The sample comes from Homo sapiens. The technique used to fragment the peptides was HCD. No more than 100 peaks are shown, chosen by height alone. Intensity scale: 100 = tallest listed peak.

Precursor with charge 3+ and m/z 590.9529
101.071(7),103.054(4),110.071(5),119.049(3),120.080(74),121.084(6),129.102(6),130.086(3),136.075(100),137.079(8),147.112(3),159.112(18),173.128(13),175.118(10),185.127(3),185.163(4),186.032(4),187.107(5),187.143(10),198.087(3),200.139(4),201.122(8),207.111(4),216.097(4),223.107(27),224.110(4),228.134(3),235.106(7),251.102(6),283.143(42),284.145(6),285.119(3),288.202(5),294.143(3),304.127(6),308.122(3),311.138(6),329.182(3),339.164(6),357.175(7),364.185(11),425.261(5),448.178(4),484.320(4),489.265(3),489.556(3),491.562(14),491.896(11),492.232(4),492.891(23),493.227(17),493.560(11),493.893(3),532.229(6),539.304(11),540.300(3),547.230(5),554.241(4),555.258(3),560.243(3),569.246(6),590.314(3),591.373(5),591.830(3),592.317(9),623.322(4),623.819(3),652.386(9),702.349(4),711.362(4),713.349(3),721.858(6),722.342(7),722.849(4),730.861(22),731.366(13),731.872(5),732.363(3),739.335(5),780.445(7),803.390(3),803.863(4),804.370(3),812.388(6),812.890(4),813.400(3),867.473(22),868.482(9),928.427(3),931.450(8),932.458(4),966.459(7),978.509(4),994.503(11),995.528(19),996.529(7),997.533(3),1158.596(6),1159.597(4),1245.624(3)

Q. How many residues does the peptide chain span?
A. Residue count: 15.

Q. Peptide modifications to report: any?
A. No modifications to list.

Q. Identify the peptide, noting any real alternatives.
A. FYGGTSYQSQINHIR
Probability correct: 0.99

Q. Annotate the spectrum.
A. y_1 (175.118), y_2 (288.202), y_3 (425.261), y_4 (539.304), y_5 (652.386), y_6 (780.445), y_7 (867.473), y_8 (995.528), y_9 (1158.596), y_10 (1245.624), y_10^2+ (623.322), y_12^2+ (702.349), y_13^2+ (730.861), y_14^2+ (812.388), b_2 (311.138), y_8-17 (978.509), y_8-18^2+ (489.265), y_13-18^2+ (721.858), y_13-17^2+ (722.342), y_14-18^2+ (803.390), a_2 (283.143), internal QS-18 (198.087), internal IN-28 (200.139), internal QS (216.097), internal SY-28 (223.107), internal IN (228.134), internal SY (251.102), internal SQI (329.182), imm(Q) (101.071), imm(H) (110.071), imm(F) (120.080), imm(Y) (136.075), imm(F) iso1 (121.084), imm(Y) iso1 (137.079), internal SY-28 iso1 (224.110), a_2 iso1 (284.145), y_10^2+ iso1 (623.819), y_13-17^2+ iso1 (722.849), y_13^2+ iso1 (731.366), y_13^2+ iso2 (731.872), y_14^2+ iso1 (812.890), y_7 iso1 (868.482), y_8 iso1 (996.529), y_8 iso2 (997.533), y_9 iso1 (1159.597)

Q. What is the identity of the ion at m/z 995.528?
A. Ion y_8 is the peak at m/z 995.528: the last 8 residues (QSQINHIR), charge 1+.

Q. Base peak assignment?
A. The annotation at m/z 136.075 is imm(Y), which stands for the immonium ion of tyrosine.

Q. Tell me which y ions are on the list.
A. y1, y2, y3, y4, y5, y6, y7, y8, y9, y10, y12, y13 and y14.

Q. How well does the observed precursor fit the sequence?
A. The mass error is -6.6 ppm, as the calculated m/z is 590.9568.